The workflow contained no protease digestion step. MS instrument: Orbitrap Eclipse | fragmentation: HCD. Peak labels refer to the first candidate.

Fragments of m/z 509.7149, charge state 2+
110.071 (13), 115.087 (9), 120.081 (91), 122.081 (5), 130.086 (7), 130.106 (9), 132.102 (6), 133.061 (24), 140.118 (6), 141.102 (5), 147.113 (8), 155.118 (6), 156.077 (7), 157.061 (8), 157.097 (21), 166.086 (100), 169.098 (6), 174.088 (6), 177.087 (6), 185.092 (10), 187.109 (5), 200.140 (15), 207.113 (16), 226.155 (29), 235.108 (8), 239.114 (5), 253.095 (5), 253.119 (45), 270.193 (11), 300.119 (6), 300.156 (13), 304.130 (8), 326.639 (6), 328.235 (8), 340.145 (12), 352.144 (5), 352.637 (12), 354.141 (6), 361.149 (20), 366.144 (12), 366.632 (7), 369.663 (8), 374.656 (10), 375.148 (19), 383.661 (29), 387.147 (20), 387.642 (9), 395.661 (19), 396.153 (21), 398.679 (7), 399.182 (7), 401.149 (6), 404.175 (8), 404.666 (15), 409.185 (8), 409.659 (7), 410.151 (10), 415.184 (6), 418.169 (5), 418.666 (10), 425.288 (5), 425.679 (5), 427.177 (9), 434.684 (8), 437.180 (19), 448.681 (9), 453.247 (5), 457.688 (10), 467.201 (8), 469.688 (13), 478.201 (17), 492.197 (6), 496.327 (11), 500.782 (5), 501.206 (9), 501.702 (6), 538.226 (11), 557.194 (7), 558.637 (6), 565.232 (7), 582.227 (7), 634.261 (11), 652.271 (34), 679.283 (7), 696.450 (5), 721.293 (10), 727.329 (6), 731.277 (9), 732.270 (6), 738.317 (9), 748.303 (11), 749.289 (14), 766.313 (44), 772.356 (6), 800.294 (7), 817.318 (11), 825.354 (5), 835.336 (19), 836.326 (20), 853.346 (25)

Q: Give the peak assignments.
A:
166.086 → y1
253.119 → y2
185.092 → b2
300.119 → b3
437.180 → b4
538.226 → b5
652.271 → b6
326.639 → b6++
766.313 → b7
383.661 → b7++
853.346 → b8
427.177 → b8++
235.108 → y2-H2O
565.232 → y5-NH3
817.318 → y7-NH3
457.688 → y8-NH3++
634.261 → b6-H2O
748.303 → b7-H2O
749.289 → b7-NH3
374.656 → b7-H2O++
375.148 → b7-NH3++
835.336 → b8-H2O
836.326 → b8-NH3
418.169 → b8-H2O++
418.666 → b8-NH3++
157.097 → a2
409.185 → a4
738.317 → a7
825.354 → a8
501.206 → prec-NH3++
239.114 → int HT
253.095 → int DH
354.141 → int DHT
467.201 → int HTNN
679.283 → int PDHTNN
110.071 → imm. H
120.081 → imm. F

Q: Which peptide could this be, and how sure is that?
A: SPDHTNNSF - 0.99